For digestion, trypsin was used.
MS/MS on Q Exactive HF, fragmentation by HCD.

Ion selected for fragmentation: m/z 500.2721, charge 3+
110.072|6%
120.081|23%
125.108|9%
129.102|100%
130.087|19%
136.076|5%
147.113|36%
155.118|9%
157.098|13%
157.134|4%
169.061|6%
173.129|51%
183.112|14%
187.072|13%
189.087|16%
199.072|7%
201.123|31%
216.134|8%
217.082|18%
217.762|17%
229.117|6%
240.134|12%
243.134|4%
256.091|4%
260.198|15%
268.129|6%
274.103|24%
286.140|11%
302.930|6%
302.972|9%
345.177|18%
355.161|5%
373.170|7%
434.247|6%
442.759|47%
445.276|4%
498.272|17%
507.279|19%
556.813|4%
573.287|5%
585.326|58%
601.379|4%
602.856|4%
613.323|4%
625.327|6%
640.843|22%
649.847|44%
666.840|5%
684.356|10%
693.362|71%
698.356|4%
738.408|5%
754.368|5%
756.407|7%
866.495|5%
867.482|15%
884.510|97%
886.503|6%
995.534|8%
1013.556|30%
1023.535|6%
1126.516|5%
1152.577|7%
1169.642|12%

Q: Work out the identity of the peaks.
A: y(1)-H2O (129.10), y(1)-NH3 (130.09), y(1) (147.11), internal GV (157.10), internal EG-H2O (169.06), a(2) (173.13), b(2)-H2O (183.11), internal EG (187.07), internal SE-CO (189.09), internal SE-H2O (199.07), b(2) (201.12), internal SE (217.08), internal VE (229.12), internal SEG-H2O (256.09), y(2) (260.20), internal EGV-H2O (268.13), internal SEG (274.10), internal EGV (286.14), internal SEGV (373.17), y(7)-NH3++ (434.25), y(7)++ (442.76), y(4) (445.28), y(8)-H2O++ (498.27), y(8)++ (507.28), y(9)++ (556.81), y(10)++ (585.33), y(5) (601.38), y(11)-H2O++ (640.84), y(11)++ (649.85), y(12)-H2O++ (684.36), y(12)++ (693.36), internal PWRGQL (738.41), y(7)-NH3 (867.48), y(7) (884.51), y(8)-H2O (995.53), y(8) (1013.56), y(10) (1169.64)

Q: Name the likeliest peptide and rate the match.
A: LSEGVEPWRGQLK (confidence 0.99)

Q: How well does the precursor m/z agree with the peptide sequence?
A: The calculated m/z is 500.2719, so the error is +0.3 ppm.

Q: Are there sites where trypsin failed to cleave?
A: Count: 1. Location: after R9.

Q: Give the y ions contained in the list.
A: y1, y2, y4, y5, y7, y8, y9, y10, y11 and y12.

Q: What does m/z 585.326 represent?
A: m/z 585.326 is identified as y(10)++, representing the last 10 residues (GVEPWRGQLK), charge 2+.